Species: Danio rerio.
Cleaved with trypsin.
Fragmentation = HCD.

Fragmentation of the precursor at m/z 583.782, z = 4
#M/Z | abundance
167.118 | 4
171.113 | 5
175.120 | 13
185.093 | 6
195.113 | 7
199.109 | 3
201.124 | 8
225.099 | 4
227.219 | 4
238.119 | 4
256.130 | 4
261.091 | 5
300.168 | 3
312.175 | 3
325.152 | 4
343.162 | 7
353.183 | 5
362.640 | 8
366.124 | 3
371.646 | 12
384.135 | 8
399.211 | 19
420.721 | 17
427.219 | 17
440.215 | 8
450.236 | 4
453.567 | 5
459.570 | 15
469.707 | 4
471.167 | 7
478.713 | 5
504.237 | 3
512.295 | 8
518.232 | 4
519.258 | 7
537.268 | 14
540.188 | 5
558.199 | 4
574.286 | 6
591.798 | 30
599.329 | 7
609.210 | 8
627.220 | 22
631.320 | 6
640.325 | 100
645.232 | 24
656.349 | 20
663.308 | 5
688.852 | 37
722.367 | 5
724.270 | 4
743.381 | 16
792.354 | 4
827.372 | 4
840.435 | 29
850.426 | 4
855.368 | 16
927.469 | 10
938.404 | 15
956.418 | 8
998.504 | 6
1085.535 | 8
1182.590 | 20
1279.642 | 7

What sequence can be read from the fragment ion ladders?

Neutral mass 2331.099 Da (precursor m/z 583.782, 4+).

y series | from C-terminus | start H2O + H+ (19.018):
y1 175.120: +156.102 = R
y2 312.175: +137.055 = H
y3 399.211: +87.036 = S
y4 512.295: +113.084 = L/I
y5 599.329: +87.034 = S
y6 656.349: +57.020 = G
y7 743.381: +87.032 = S
y8 840.435: +97.054 = P
y9 927.469: +87.034 = S
y10 998.504: +71.035 = A
y11 1085.535: +87.031 = S
y12 1182.590: +97.055 = P
y13 1279.642: +97.052 = P
Difference between MH+ and the last y ion: 1052.46 = a stretch that the mass alone does not identify

b ions, from the N-terminus, starting at a proton (1.007):
b? 384.135: +383.128 = a stretch that the mass alone does not identify
b? 471.167: +87.032 = S
b? 558.199: +87.032 = S
b? 645.232: +87.033 = S
b? 855.368: +210.136 = a mass that would fit L/I + P
b? 956.418: +101.050 = T

b 956.418 plus y 1279.642 differs from the neutral mass plus two protons by 97.05 = P

From these steps alone: [383.128]SSS[210.136]TPPPSASPSGSLSHR. Read L as L or I.

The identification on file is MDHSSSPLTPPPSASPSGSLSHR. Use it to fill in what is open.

Gap 383.128 -> MDH (383.126)
Gap 210.136 -> PL (210.137)
Calculated mass 2331.091 Da; observed 2331.099 Da.

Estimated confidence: very high
Ions assigned: 167.118 int(PP-CO); 171.113 int(TP-CO); 175.120 y1; 185.093 int(SP); 195.113 int(PP); 199.109 int(TP); 201.124 int(SL); 225.099 int(HS); 238.119 int(PSA-H2O); 256.130 int(PSA); 300.168 y5 2+; 312.175 y2; 343.162 int(PSAS); 353.183 int(PPSA); 362.640 b7-H2O 2+; 366.124 b3-H2O; 371.646 b7 2+; 384.135 b3; 399.211 y3; 420.721 y8 2+; 427.219 y13 3+; 440.215 int(PPSAS); 450.236 int(PPPSA); 459.570 y14 3+; 469.707 b9-H2O 2+; 471.167 b4; 478.713 b9 2+; 512.295 y4; 518.232 b10-H2O 2+; 537.268 int(PPPSAS); 540.188 b5-H2O; 558.199 b5; 591.798 y12 2+; 599.329 y5; 627.220 b6-H2O; 631.320 y13-H2O 2+; 640.325 y13 2+; 645.232 b6; 656.349 y6; 688.852 y14 2+; 724.270 b7-H2O; 743.381 y7; 827.372 a8; 840.435 y8; 855.368 b8; 927.469 y9; 938.404 b9-H2O; 956.418 b9; 998.504 y10; 1085.535 y11; 1182.590 y12; 1279.642 y13